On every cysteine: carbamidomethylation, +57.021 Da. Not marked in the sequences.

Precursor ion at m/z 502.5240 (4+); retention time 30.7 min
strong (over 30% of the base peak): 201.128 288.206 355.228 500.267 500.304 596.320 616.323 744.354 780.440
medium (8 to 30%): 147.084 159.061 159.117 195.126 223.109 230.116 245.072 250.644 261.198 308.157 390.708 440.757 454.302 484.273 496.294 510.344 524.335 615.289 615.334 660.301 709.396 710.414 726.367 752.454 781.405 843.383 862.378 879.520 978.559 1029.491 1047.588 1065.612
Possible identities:
  VRDGPAIAVVSVVEDPDLR (99%)
PTMs: none; Theoretical neutral mass: 2006.0797 Da; Share of listed intensity explained: 59%; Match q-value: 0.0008; Source protein: Trematode PH-like domain-containing protein (T265_08367, A0A074Z9A9); Neutral mass: 2006.067 Da
Peak identities: 245.072 -> int. ED, 250.644 -> y(4)++, 288.206 -> y(2), 308.157 -> y(5)++, 355.228 -> int. AIAV, 390.708 -> b(8)++, 500.267 -> y(4), 596.320 -> b(6), 615.289 -> y(5), 709.396 -> b(7), 726.367 -> y(6)-H2O, 744.354 -> y(6), 780.440 -> b(8), 781.405 -> y(15)-H2O++, 879.520 -> b(9), 978.559 -> b(10), 1029.491 -> y(9), 1047.588 -> b(11)-H2O, 1065.612 -> b(11)

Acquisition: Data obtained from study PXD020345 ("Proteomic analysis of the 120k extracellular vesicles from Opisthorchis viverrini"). Species sampled: Opisthorchis viverrini. Vesicles from adult fluke culture medium purified by ultracentrifugation and an iodixanol gradient; trypsin shaving, sonication cargo release, Triton/SDS membrane solubilisation; in-gel digestion (5 slices); Eksigent nanoLC C18, TripleTOF 6600, positive mode, information-dependent acquisition. Experimental condition: material: 120k extracellular vesicles from adult worm excretory/secretory products; medium: RPMI 1640 with 1% glucose; extract: intravesicular cargo proteins (sonication release); fraction: gel slice 5. The protease used was trypsin. Recorded on TripleTOF 6600.